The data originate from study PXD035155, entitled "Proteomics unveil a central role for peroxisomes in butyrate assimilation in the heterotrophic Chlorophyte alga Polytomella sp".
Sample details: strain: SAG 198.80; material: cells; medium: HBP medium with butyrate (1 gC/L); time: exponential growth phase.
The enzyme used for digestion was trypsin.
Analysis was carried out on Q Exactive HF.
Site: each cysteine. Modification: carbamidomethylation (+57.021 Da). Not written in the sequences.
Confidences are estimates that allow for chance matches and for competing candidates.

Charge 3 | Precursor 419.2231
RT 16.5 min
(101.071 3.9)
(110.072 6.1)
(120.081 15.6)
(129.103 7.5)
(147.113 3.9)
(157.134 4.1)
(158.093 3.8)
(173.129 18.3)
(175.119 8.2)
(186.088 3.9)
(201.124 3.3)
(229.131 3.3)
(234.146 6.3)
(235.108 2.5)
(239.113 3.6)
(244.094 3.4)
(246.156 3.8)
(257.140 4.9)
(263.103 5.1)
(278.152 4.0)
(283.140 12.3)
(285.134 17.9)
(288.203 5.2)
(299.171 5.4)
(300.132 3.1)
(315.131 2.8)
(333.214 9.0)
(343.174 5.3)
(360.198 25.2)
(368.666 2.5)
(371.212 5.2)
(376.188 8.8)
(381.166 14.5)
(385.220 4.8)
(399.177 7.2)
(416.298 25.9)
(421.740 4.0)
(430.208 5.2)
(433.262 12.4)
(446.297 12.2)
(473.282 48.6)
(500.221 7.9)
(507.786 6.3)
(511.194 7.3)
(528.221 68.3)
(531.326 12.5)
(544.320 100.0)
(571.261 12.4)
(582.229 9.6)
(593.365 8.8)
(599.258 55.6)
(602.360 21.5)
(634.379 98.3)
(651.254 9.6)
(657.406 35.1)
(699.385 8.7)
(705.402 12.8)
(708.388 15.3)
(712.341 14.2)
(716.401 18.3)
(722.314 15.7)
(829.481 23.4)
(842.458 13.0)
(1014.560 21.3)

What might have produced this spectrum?
HFNEALALNAR, secure

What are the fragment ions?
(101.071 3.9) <unknown>
(110.072 6.1) <imm H>
(120.081 15.6) <imm F>
(129.103 7.5) <unknown>
(147.113 3.9) <unknown>
(157.134 4.1) <unknown>
(158.093 3.8) <y(1)-NH3>
(173.129 18.3) <unknown>
(175.119 8.2) <y(1)>
(186.088 3.9) <int. NA>
(201.124 3.3) <unknown>
(229.131 3.3) <y(2)-NH3>
(234.146 6.3) <unknown>
(235.108 2.5) <unknown>
(239.113 3.6) <unknown>
(244.094 3.4) <int. NE>
(246.156 3.8) <y(2)>
(257.140 4.9) <a(2)>
(263.103 5.1) <unknown>
(278.152 4.0) <unknown>
(283.140 12.3) <unknown>
(285.134 17.9) <b(2)>
(288.203 5.2) <unknown>
(299.171 5.4) <int. ALN>
(300.132 3.1) <b(5)++>
(315.131 2.8) <int. NEA>
(333.214 9.0) <unknown>
(343.174 5.3) <y(3)-NH3>
(360.198 25.2) <y(3)>
(368.666 2.5) <unknown>
(371.212 5.2) <unknown>
(376.188 8.8) <unknown>
(381.166 14.5) <b(3)-H2O>
(385.220 4.8) <unknown>
(399.177 7.2) <b(3)>
(416.298 25.9) <unknown>
(421.740 4.0) <unknown>
(430.208 5.2) <unknown>
(433.262 12.4) <unknown>
(446.297 12.2) <unknown>
(473.282 48.6) <y(4)>
(500.221 7.9) <a(4)>
(507.786 6.3) <unknown>
(511.194 7.3) <b(4)-NH3>
(528.221 68.3) <b(4)>
(531.326 12.5) <unknown>
(544.320 100.0) <y(5)>
(571.261 12.4) <a(5)>
(582.229 9.6) <b(5)-NH3>
(593.365 8.8) <unknown>
(599.258 55.6) <b(5)>
(602.360 21.5) <unknown>
(634.379 98.3) <unknown>
(651.254 9.6) <unknown>
(657.406 35.1) <y(6)>
(699.385 8.7) <unknown>
(705.402 12.8) <unknown>
(708.388 15.3) <unknown>
(712.341 14.2) <b(6)>
(716.401 18.3) <unknown>
(722.314 15.7) <unknown>
(829.481 23.4) <unknown>
(842.458 13.0) <unknown>
(1014.560 21.3) <unknown>